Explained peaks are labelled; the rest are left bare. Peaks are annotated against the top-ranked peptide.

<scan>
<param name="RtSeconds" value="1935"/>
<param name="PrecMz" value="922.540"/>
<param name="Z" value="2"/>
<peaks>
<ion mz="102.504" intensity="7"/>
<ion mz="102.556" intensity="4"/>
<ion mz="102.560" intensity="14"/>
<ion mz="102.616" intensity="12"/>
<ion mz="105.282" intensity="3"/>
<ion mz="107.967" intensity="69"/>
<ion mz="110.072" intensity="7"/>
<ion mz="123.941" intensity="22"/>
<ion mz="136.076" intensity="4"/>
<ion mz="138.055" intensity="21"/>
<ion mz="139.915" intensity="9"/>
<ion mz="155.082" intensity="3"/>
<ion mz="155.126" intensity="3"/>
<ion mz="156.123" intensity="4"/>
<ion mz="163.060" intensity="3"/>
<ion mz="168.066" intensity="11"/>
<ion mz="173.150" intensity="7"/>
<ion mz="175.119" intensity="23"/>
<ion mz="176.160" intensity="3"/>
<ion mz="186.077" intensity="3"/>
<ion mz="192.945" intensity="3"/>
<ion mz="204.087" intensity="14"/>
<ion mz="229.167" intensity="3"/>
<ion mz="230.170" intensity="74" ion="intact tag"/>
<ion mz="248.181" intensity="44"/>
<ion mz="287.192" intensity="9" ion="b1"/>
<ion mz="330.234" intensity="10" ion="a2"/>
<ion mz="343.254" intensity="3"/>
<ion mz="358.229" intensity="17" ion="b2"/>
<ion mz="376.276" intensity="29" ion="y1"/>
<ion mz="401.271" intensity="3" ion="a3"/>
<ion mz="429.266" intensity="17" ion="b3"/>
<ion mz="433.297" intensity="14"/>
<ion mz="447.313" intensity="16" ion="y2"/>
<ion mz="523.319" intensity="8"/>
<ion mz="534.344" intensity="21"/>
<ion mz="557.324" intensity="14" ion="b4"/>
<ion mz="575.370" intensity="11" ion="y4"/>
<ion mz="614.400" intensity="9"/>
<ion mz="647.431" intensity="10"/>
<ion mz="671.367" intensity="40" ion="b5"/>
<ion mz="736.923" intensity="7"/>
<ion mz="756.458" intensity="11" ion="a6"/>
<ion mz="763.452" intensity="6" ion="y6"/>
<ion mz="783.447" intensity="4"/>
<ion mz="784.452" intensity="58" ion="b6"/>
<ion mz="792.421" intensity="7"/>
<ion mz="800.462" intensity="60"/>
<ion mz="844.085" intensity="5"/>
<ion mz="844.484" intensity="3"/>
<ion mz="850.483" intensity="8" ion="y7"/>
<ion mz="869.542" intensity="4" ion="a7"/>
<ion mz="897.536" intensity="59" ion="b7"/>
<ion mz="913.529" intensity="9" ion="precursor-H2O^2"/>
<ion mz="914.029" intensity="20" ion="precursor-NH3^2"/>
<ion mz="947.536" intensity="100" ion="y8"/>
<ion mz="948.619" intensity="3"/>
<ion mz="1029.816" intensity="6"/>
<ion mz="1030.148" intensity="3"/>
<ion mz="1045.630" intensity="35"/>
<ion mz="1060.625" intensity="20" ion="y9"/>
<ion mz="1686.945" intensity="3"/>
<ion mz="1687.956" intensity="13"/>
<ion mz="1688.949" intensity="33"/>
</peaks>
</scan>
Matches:
1. (tmt)-GAAQNIIPSSTGAAK(tmt) - 0.90
Modifications: a TMT 6/10/11-plex tag on the N-terminus and a TMT 6/10/11-plex tag on K15
Molecular formula: C74[13C]8H140N20[15N]2O25
Calculated monoisotopic mass: 1843.0569 Da
Explained intensity: 50%
Cleavages seen: 12 of 14
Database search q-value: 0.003
Residues the ladder does not order: S10-T11, G12-A13

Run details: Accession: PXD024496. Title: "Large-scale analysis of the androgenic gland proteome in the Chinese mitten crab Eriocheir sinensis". The sample was taken from Eriocheir sinensis. Experimental condition: material: androgenic gland. Proteins were cut into peptides with trypsin. Spectra were recorded on Q Exactive HF using HCD fragmentation.